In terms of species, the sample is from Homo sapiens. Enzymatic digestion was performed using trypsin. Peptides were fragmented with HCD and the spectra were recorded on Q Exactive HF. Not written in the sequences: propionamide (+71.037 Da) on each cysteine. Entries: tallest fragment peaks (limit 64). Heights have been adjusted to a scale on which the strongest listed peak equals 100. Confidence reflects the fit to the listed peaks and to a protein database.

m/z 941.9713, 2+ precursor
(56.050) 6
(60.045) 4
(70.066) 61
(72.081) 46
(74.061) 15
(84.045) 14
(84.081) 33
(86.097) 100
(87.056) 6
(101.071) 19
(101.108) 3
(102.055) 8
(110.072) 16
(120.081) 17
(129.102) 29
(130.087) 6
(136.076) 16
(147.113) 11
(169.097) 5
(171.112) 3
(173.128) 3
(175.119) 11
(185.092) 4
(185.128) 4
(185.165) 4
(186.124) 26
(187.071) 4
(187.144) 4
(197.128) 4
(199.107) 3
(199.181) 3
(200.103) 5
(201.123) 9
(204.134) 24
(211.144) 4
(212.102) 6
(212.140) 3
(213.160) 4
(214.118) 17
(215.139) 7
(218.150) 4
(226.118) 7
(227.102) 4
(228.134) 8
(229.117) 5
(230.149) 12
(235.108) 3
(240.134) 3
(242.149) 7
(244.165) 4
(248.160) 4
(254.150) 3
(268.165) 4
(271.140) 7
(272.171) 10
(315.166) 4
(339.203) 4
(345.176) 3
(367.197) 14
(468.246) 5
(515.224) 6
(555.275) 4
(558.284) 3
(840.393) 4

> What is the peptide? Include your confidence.
NVTKDHIMEIFSTYGK 99%

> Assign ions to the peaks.
Imm-S at 60.05, Imm-V at 72.08, Imm-T at 74.06, Imm-E-H2O at 84.05, Imm-K-NH3 at 84.08, Imm-L/I at 86.10, a1 at 87.06, Imm-K at 101.11, Imm-E at 102.06, Imm-H at 110.07, Imm-F at 120.08, y1-H2O at 129.10, y1-NH3 at 130.09, Imm-Y at 136.08, y1 at 147.11, internal VT-CO at 173.13, a2 at 186.12, internal VT at 201.12, y2 at 204.13, internal TK-H2O at 212.14, b2 at 214.12, internal TK at 230.15, internal FS at 235.11, b3 at 315.17, internal TKD at 345.18, y3 at 367.20, y4 at 468.25, y5 at 555.28, b5 at 558.28